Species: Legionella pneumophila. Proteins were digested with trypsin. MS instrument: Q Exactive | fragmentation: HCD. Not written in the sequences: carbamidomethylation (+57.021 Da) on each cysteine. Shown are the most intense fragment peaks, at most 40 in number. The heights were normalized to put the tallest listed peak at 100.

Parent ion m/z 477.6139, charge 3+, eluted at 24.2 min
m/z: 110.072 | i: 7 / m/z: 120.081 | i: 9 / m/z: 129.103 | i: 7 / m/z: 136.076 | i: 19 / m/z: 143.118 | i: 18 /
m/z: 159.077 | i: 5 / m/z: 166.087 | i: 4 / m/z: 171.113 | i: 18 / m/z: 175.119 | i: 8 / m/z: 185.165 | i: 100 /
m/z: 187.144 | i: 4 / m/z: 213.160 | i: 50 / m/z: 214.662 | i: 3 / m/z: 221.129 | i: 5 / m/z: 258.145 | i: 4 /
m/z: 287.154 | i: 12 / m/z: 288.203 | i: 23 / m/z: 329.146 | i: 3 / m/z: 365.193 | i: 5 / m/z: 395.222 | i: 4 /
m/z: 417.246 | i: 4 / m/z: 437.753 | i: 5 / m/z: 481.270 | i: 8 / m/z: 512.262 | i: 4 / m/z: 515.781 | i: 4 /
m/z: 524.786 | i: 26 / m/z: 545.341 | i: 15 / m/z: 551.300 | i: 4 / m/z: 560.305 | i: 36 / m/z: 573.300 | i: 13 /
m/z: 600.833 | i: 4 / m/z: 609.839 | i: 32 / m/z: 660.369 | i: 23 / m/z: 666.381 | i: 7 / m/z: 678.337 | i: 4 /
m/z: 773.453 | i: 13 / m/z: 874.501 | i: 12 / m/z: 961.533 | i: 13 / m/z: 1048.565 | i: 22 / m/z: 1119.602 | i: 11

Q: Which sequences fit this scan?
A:
#1 VLVASSTIDKELR (confidence 99%)

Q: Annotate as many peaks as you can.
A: 175.119 y1, 288.203 y2, 417.246 y3, 545.341 y4, 660.369 y5, 773.453 y6, 874.501 y7, 437.753 y7^2, 961.533 y8, 481.270 y8^2, 1048.565 y9, 524.786 y9^2, 1119.602 y10, 560.305 y10^2, 609.839 y11^2, 666.381 y12^2, 213.160 b2, 515.781 y9-H2O^2, 551.300 y10-H2O^2, 600.833 y11-H2O^2, 185.165 a2, 143.118 int VA-CO, 159.077 int AS, 171.113 int VA, 258.145 int KE

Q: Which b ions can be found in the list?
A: b2.

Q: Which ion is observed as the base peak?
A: Assignment for m/z 185.165: a2, i.e. the first 2 residues (VL), charge 1+, minus CO.